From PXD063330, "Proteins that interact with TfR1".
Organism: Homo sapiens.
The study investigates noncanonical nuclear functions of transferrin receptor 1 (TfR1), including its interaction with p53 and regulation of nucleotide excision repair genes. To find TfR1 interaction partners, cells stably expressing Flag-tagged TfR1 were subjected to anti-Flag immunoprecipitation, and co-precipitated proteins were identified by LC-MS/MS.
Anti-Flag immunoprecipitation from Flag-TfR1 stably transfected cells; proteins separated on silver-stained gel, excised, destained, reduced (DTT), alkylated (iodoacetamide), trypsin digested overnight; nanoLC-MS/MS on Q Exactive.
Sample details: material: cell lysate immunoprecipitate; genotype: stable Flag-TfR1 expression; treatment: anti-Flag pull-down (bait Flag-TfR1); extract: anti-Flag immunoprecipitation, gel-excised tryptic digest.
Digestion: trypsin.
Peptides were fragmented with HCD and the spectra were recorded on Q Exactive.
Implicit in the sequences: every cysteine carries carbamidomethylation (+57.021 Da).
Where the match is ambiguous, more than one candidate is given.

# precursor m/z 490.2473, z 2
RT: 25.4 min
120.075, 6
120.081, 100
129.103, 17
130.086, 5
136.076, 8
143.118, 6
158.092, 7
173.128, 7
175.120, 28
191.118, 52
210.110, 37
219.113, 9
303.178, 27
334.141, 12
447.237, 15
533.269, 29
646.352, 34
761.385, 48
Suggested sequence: AFDLTEQR
Chance of being right: 99%
PTMs: none
Elemental formula: C42H66N12O15
Theoretical neutral mass: 978.4771 Da
Error: +3.0 ppm
Bonds covered: 5 of 7
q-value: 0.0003
Protein: Serine/threonine-protein kinase tousled-like 2 (TLK2, Q86UE8)
Order not fixed by the main ion series: A1-F2, T5-E6
Interpreted peaks:
120.075, 6 n/a
120.081, 100 Imm-F
129.103, 17 n/a
130.086, 5 n/a
136.076, 8 n/a
143.118, 6 n/a
158.092, 7 y1-NH3
173.128, 7 n/a
175.120, 28 y1
191.118, 52 a2
210.110, 37 n/a
219.113, 9 b2
303.178, 27 y2
334.141, 12 b3
447.237, 15 n/a
533.269, 29 y4
646.352, 34 y5
761.385, 48 y6